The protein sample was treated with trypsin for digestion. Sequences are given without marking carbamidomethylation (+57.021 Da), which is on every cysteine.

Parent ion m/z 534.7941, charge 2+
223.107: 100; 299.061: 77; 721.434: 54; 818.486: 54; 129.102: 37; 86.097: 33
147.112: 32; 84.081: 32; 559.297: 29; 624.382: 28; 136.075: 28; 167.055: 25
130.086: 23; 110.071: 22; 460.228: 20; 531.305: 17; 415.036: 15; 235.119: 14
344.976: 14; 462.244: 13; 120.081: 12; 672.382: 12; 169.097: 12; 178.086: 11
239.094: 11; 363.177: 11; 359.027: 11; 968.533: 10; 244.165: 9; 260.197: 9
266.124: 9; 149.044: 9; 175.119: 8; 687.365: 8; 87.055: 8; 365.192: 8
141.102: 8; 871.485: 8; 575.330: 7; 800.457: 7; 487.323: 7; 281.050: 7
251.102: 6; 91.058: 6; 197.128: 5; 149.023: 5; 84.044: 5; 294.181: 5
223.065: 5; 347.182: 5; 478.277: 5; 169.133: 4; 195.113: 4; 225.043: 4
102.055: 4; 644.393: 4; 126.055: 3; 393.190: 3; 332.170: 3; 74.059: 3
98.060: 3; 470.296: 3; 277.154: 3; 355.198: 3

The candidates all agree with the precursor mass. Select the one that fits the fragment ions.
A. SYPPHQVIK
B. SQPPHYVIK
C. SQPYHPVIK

A fits best. b and y ions with a match: 8 for A, 2 for B and 2 for C.

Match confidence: high, 99%
Peak assignments:
m/z 147.11: y1
m/z 260.20: y2
m/z 487.32: y4
m/z 244.17: y4^2
m/z 624.38: y5
m/z 721.43: y6
m/z 818.49: y7
m/z 251.10: b2
m/z 129.10: y1-H2O
m/z 130.09: y1-NH3
m/z 470.30: y4-NH3
m/z 223.11: a2
m/z 195.11: int(PP)
m/z 235.12: int(PH)
m/z 266.12: int(HQ)
m/z 332.17: int(PPH)
m/z 363.18: int(PHQ)
m/z 365.19: int(HQV)
m/z 460.23: int(PPHQ)
m/z 462.24: int(PHQV)
m/z 478.28: int(HQVI)
m/z 559.30: int(PPHQV)
m/z 575.33: int(PHQVI)
m/z 672.38: int(PPHQVI)
m/z 84.04: immonium Q-NH3
m/z 84.08: immonium K-NH3
m/z 86.10: immonium L/I
m/z 110.07: immonium H
m/z 136.08: immonium Y